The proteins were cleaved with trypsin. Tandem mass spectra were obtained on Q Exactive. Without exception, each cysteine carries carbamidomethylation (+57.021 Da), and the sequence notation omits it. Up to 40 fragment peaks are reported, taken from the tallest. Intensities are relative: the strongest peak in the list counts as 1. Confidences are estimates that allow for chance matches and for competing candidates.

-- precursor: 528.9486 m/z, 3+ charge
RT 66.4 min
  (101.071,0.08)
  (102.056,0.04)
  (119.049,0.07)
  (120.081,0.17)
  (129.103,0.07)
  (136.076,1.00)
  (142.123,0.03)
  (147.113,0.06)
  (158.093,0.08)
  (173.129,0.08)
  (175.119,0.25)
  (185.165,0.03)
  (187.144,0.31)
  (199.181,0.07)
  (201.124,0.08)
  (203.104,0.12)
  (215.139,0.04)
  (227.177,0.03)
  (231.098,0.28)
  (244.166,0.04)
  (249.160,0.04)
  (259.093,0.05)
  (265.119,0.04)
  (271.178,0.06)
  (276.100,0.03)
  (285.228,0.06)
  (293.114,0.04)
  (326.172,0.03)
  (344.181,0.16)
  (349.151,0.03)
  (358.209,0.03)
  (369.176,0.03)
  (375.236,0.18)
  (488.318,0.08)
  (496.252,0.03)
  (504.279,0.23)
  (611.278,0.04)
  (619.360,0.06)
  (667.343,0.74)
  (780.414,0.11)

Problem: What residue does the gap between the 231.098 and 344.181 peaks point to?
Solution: The observed gap, 113.083, agrees with the residue mass of leucine or isoleucine (L/I), 113.084.

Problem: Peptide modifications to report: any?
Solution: No, none to report.

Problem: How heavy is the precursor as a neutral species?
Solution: Mass (neutral) 1583.824 Da, computed as (m/z − 1.00728) × 3.

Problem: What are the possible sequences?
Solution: TELIANYLYESIR
Assignment confidence: 99%

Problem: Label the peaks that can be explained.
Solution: 175.119 -> y1, 375.236 -> y3, 504.279 -> y4, 667.343 -> y5, 231.098 -> b2, 344.181 -> b3, 158.093 -> y1-NH3, 271.178 -> y2-NH3, 358.209 -> y3-NH3, 326.172 -> b3-H2O, 203.104 -> a2, 173.129 -> internal SI-CO, 199.181 -> internal LI-CO, 201.124 -> internal SI, 227.177 -> internal LI, 265.119 -> internal YE-CO, 293.114 -> internal YE, 349.151 -> internal ANY, 102.056 -> E immonium, 136.076 -> Y immonium